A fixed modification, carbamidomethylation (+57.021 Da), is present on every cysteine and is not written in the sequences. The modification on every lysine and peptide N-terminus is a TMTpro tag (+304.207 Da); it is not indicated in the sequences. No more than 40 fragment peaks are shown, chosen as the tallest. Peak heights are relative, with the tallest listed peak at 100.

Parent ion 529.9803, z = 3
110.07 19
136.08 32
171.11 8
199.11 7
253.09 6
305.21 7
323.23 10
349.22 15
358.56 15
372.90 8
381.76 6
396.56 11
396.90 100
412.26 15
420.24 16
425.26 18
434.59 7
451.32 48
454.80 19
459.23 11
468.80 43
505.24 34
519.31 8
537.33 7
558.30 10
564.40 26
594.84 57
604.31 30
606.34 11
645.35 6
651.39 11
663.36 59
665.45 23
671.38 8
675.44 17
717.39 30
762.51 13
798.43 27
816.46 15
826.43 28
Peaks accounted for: y1 +K at 451.32, y2 +I at 564.40, y3 +T at 665.45, y4 +P at 762.51, y4++ at 381.76, b1 +D at 420.24, b2 +V at 519.31, b3 +S at 606.34, b4 +G at 663.36, b5 +Y at 826.43, b4-H2O at 645.35, a5 at 798.43, Imm-Y at 136.08, tag ion at 305.21
Rank 1: DVSGYPTIK
Estimated confidence: tentative, 50%
Next best: DVSGYPTLK [tentative, 50%]
Precursor neutral mass: 1586.919 Da

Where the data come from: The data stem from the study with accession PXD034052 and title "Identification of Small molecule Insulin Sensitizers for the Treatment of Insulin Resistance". The biological material was derived from Mus musculus. Recorded for this sample: multiplex: pooled TMTpro-16plex channels of mixed experimental conditions. The peptides come from proteins digested with trypsin. Fragmentation by HCD; spectra measured on Orbitrap Eclipse.